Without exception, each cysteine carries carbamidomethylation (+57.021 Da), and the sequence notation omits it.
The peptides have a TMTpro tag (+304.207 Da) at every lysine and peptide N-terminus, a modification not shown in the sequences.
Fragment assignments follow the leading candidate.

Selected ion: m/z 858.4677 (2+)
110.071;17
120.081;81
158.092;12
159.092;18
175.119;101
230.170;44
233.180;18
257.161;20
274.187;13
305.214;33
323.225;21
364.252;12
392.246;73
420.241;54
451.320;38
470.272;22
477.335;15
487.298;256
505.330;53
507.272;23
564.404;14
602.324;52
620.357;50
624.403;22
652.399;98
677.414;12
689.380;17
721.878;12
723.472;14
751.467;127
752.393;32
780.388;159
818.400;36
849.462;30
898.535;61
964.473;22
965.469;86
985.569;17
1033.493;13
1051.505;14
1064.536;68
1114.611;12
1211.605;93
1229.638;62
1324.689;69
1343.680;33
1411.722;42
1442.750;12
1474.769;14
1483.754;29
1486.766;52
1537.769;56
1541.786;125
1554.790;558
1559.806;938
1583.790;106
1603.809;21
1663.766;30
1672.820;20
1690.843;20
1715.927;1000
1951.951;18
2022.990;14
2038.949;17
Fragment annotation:
175.119,y1 +R
274.187,y2 +V
487.298,y4 +NV
602.324,y5 +D
818.400,y7 +SE
965.469,y8 +F
1064.536,y9 +V
1211.605,y10 +F
1324.689,y11 +L
392.246,b1 +S
505.330,b2 +L
652.399,b3 +F
751.467,b4 +V
898.535,b5 +F
985.569,b6 +S
1114.611,b7 +E
1229.638,b8 +D
1343.680,b9 +N
1442.750,b10 +V
158.092,y1-NH3
257.161,y2-NH3
470.272,y4-NH3
364.252,a1
477.335,a2
624.403,a3
723.472,a4
849.462,p-H2O^2
1715.927,p
120.081,immonium F
305.214,intact tag
Best candidate: SLFVFSEDNVVR
Confidence in the match: near certain, 99%
Not ruled out: none
PTMs: only the fixed ones
Chemical formula: C72[13C]7H123N17[15N]2O23
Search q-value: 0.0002
Order not fixed by the main ion series: none

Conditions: Biological source: Rattus norvegicus. Sample conditions: material: hippocampus; time: young adult (8 weeks old at start); tmt mix: ethanol gavage and water gavage rats; fraction: 8. Peptides were generated by digestion with trypsin. These spectra were measured on Q Exactive HF.